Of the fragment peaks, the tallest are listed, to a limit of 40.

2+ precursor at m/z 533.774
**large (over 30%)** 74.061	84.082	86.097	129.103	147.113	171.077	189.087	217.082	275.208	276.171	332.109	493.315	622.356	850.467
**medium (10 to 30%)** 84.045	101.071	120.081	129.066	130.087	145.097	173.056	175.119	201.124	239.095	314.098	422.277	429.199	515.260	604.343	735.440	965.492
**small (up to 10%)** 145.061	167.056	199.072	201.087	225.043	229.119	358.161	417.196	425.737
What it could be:
- TDDIEAFKK: firm, 99%
Modifications: none
Molecular formula: C47H75N11O17
Calculated mass: 1065.5342 Da
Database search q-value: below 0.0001
Protein's organism: Paracoccus denitrificans
Residues whose order the peaks leave open: none
Fragment ions: 74.061 a1; 84.045 immonium E-H2O; 84.082 immonium K-NH3; 86.097 immonium L/I; 120.081 immonium F; 129.103 y1-H2O; 130.087 y1-NH3; 147.113 y1; 189.087 a2; 199.072 b2-H2O; 201.087 int EA; 201.124 int DI-CO; 217.082 b2; 229.119 int DI; 275.208 y2; 276.171 int FK; 314.098 b3-H2O; 332.109 b3; 358.161 int DIE; 422.277 y3; 425.737 y7^2; 429.199 int DIEA; 493.315 y4; 604.343 y5-H2O; 622.356 y5; 735.440 y6; 850.467 y7; 965.492 y8

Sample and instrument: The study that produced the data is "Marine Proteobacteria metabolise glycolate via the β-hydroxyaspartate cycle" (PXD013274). The sample originates from Paracoccus denitrificans PD1222. The sample: strain: PD1222; material: cells; time: mid-exponential phase; extract: SDS lysate, tryptic peptides (SP3). Digestion was done with trypsin. Instrument for these spectra: Q Exactive.